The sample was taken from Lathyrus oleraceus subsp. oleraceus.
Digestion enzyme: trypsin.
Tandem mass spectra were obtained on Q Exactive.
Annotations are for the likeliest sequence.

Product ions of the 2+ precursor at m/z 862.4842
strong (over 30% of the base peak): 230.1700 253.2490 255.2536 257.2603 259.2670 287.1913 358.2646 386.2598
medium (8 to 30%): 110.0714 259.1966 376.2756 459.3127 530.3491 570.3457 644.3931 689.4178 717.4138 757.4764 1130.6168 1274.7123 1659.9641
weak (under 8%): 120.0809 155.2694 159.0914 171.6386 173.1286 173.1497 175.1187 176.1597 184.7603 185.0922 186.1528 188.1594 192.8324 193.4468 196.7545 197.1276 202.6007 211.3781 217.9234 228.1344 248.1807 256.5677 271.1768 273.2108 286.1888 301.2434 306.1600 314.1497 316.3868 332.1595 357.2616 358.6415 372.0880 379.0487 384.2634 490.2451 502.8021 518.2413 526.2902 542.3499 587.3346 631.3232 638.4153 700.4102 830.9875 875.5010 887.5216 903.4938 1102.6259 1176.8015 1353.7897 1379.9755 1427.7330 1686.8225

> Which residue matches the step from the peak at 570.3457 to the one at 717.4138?
For a gap of 147.0681, the match is phenylalanine (F), with residue mass 147.0684.

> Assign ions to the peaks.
[(358.2646, "a2+"), (230.1700, "intact tag"), (287.1913, "b1+"), (386.2598, "b2+"), (644.3931, "y4-CH4SO+"), (1274.7123, "y9-CH4SO+"), (376.2756, "y1+"), (717.4138, "b5+"), (1130.6168, "b8+"), (689.4178, "a5+"), (530.3491, "y3-CH4SO+"), (459.3127, "y2-CH4SO+"), (757.4764, "y5-CH4SO+"), (570.3457, "b4+"), (259.1966, "a1+"), (903.4938, "b6+"), (875.5010, "a6+"), (631.3232, "internal PSFWL"), (518.2413, "internal PSFW"), (314.1497, "internal PSF-H2O"), (120.0809, "Imm-F"), (159.0914, "Imm-W"), (1102.6259, "a8+"), (332.1595, "internal PSF"), (542.3499, "a4+")]

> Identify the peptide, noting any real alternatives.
{"(+229.16)-GVPSFWLNAM(+15.99)K(+229.16)": "secure"}

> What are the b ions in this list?
b1, b2, b4, b5, b6 and b8.

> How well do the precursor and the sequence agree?
Expected m/z 862.4839; deviation +0.3 ppm.